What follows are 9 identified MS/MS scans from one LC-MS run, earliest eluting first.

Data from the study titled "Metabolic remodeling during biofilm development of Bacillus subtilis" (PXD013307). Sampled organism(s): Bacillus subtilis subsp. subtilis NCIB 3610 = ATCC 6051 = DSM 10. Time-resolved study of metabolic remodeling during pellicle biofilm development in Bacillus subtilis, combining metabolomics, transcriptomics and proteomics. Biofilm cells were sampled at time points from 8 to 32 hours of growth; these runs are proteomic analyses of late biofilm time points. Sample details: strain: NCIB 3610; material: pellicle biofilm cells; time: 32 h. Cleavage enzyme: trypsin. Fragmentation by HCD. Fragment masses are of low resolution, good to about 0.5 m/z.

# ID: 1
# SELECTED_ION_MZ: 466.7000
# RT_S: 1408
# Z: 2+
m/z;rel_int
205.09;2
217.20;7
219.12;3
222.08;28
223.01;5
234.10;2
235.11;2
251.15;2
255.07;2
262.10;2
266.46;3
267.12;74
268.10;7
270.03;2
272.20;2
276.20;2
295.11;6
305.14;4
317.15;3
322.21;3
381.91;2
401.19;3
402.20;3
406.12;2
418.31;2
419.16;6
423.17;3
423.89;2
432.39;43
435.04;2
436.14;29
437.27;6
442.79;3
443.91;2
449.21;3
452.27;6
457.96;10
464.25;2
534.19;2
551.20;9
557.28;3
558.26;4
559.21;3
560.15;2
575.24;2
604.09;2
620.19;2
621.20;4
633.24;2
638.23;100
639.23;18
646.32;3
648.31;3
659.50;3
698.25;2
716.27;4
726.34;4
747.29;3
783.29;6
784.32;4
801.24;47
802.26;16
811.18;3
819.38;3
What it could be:
1. MYSDNFR	near certain, 99%
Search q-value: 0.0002
Identified fragments: y2 at 322.21 | y3 at 436.14 | y4 at 551.20 | y5 at 638.23 | y6 at 801.24 | b2 at 295.11 | y2-17 at 305.14 | y3-17 at 419.16 | y5-18 at 620.19 | y5-17 at 621.20 | y6-18 at 783.29 | a2 at 267.12 | parent-18^2 at 457.96 | y3 isotope at 437.27 | y5 isotope at 639.23 | y6 isotope at 802.26

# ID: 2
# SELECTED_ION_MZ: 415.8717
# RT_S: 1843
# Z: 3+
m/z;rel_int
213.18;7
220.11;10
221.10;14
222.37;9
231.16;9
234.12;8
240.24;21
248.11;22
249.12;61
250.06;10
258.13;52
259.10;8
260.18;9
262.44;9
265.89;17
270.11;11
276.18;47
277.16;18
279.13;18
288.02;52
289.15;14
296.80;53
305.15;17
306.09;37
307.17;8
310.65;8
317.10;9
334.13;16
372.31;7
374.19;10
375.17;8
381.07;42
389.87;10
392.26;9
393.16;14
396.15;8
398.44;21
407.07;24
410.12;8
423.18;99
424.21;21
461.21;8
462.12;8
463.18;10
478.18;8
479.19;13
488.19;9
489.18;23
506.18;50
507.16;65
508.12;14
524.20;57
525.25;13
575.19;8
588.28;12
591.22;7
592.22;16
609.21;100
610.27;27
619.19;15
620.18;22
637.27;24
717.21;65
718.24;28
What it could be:
1. QHGSNIWFEK	near certain, 99%
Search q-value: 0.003
Identified fragments: y2 at 276.18 | y3 at 423.18 | y4 at 609.21 | b4 at 410.12 | b5 at 524.20 | b6 at 637.27 | y4-18 at 591.22 | y4-17 at 592.22 | b2-18 at 248.11 | b2-17 at 249.12 | b3-17 at 306.09 | b4-17 at 393.16 | b3-18 or y4^2 at 305.15 | y3 isotope at 424.21 | b5 isotope at 525.25 | y4 isotope at 610.27

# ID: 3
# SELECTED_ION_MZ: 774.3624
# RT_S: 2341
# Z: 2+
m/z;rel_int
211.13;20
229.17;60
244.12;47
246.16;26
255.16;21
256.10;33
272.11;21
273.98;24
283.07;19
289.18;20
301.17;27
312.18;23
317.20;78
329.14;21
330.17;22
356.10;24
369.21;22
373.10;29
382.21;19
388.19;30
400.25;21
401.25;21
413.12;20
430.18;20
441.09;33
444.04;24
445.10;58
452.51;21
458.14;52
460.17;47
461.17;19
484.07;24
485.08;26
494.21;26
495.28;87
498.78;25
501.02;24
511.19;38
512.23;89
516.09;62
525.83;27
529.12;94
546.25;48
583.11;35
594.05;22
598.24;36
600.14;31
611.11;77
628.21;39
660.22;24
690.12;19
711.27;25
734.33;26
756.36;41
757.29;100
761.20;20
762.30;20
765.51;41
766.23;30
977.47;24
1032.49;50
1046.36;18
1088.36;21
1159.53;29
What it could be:
1. RDEDGYFYIVDR	very likely, 90%
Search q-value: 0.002
Identified fragments: y8 at 1032.49 | b2 at 272.11 | b4 at 516.09 | b8 at 1046.36 | b9 at 1159.53 | b2-17 at 255.16 | a2 at 244.12 | a3 at 373.10 | parent-18^2 at 765.51

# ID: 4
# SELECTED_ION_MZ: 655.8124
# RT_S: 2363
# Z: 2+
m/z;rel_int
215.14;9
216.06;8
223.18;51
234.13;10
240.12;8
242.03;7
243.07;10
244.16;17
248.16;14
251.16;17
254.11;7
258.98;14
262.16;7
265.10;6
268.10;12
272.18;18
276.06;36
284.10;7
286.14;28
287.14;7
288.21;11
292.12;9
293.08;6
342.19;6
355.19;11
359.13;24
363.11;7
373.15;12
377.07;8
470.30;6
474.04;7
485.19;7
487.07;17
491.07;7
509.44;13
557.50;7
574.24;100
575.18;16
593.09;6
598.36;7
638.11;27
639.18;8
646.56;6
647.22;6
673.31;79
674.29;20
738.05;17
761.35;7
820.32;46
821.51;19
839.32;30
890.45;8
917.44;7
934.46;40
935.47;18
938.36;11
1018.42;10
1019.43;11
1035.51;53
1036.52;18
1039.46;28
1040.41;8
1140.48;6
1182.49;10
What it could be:
1. DC[+57.0215]TNFVSQALR	near certain, 99%
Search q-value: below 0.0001
Identified fragments: y2 at 288.21 | y3 at 359.13 | y4 at 487.07 | y5 at 574.24 | y6 at 673.31 | y7 at 820.32 | y8 at 934.46 | y9 at 1035.51 | y10^2 at 598.36 | b2 at 276.06 | b3 at 377.07 | b4 at 491.07 | b5 at 638.11 | y3-17 at 342.19 | y4-17 at 470.30 | y8-17 at 917.44 | y9-17 at 1018.42 | b2-17 at 258.98 | b4-17 at 474.04 | y5 isotope at 575.18 | b5 isotope at 639.18 | y6 isotope at 674.29 | y7 isotope at 821.51 | y8 isotope at 935.47 | y9 isotope at 1036.52

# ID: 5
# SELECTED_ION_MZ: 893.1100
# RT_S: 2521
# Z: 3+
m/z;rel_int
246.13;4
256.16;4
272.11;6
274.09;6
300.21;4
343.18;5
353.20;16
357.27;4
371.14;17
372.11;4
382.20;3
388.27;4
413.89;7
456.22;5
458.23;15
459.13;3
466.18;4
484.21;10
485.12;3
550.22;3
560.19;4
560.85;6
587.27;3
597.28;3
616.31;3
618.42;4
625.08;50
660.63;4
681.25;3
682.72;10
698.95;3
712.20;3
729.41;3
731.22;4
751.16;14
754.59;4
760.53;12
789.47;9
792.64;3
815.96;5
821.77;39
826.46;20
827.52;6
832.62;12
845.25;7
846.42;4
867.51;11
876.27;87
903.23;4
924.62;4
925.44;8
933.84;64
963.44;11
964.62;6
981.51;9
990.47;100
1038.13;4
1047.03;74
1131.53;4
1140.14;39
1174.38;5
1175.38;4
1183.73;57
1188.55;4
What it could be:
1. GSAPSWLLDSYHDERHPAAEGLLR	near certain, 99%
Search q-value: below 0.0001
Identified fragments: y4 at 458.23 | y5 at 587.27 | y7 at 729.41 | y8 at 826.46 | y9 at 963.44 | y11^2 at 625.08 | y12^2 at 682.72 | y13^2 at 751.16 | y14^2 at 832.62 | y15^2 at 876.27 | y16^2 at 933.84 | y17^2 at 990.47 | y18^2 at 1047.03 | y20^3 at 789.47 | y21^3 at 821.77 | b5-18 at 382.20 | b7-18 at 681.25 | y4 isotope at 459.13 | y8 isotope at 827.52 | y9 isotope at 964.62

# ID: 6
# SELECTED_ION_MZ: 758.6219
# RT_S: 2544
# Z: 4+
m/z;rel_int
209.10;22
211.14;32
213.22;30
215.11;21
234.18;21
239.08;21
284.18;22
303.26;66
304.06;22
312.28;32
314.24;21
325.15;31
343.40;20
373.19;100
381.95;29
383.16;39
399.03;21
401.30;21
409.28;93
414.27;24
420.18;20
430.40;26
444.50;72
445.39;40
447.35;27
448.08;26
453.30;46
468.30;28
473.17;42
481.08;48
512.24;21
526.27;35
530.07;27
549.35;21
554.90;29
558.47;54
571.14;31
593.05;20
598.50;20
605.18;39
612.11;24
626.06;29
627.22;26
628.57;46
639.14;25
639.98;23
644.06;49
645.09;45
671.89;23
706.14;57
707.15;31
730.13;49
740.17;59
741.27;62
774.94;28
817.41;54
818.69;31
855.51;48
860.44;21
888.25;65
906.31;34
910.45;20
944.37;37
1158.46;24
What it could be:
1. HVRPDPDAYGSQC[+57.0215]GLTEILRETYPEK	very likely, 90%
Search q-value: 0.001
Identified fragments: y3 at 373.19 | y13^2 at 774.94 | b5 at 605.18 | b5^2 at 303.26 | b7 at 817.41 | b7^2 at 409.28 | b8 at 888.25 | b9^2 at 526.27 | b10^2 at 554.90 | b11^2 at 598.50 | a2 at 209.10 | a8 at 860.44

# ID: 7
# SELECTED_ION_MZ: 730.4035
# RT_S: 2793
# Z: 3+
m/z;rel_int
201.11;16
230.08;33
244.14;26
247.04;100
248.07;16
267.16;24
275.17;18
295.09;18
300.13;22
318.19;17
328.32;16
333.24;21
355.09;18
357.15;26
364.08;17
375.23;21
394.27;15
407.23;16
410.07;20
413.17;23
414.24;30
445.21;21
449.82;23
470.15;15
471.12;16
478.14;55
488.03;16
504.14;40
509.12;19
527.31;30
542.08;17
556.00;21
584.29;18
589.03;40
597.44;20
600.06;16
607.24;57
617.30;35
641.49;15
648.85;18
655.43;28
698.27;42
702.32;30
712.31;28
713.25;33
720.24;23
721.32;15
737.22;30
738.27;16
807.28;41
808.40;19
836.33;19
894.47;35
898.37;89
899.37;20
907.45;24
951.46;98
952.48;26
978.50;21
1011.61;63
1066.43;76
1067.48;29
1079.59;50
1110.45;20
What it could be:
1. ERLQQAGDLVTAAVYEAVKK	near certain, 99%
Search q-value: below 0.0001
Identified fragments: y2 at 275.17 | y4 at 445.21 | y6 at 737.22 | y7 at 836.33 | y8 at 907.45 | y9 at 978.50 | y10 at 1079.59 | b4 at 527.31 | b5 at 655.43 | b5^2 at 328.32 | b8 at 898.37 | b8^2 at 449.82 | b9 at 1011.61 | b10 at 1110.45 | b10^2 at 556.00 | b11-18^2 at 597.44 | y6 isotope at 738.27 | b8 isotope at 899.37

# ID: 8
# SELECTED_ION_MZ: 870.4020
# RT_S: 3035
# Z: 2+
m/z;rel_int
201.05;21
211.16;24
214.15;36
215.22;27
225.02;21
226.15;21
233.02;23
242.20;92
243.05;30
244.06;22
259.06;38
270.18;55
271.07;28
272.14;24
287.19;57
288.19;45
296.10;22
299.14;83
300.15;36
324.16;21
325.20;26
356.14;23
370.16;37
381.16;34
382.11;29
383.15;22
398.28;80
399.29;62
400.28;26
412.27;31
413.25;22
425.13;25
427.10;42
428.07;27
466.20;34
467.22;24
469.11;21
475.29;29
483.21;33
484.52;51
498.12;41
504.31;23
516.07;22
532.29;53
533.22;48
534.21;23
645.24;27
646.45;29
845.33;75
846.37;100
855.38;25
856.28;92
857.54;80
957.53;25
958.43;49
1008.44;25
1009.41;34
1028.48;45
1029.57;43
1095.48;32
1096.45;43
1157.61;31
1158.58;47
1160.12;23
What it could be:
1. EEWAESYPIMSELR	very likely, 90%
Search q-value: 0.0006
Identified fragments: y4 at 504.31 | y7 at 845.33 | y8 at 1008.44 | y9 at 1095.48 | b2 at 259.06 | b4 at 516.07 | b5 at 645.24 | y2-18 at 270.18 | b3-18 at 427.10 | b4-18 at 498.12

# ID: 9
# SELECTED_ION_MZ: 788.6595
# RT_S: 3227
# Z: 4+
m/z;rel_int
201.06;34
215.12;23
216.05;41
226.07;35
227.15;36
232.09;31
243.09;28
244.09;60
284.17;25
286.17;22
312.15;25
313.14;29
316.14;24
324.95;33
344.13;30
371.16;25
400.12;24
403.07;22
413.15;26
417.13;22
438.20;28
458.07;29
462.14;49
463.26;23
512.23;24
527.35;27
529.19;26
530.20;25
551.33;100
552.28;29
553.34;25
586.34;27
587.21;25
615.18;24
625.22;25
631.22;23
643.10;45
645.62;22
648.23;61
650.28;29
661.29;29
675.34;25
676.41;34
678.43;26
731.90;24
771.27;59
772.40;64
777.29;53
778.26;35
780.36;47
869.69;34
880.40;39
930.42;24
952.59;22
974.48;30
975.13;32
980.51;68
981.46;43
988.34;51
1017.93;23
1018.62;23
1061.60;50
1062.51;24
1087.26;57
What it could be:
1. RPAILPMSNPTTLSEAKPEDLIEWTEGR	very likely, 90%
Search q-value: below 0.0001
Identified fragments: y2 at 232.09 | y4 at 462.14 | y5 at 648.23 | y6 at 777.29 | y13^2 at 772.40 | y15^2 at 880.40 | y16^3 at 625.22 | b4 at 438.20 | b5 at 551.33 | b9 at 980.51 | b19^2 at 1017.93 | a2 at 226.07 | b5 isotope at 552.28 | y6 isotope at 778.26 | b9 isotope at 981.46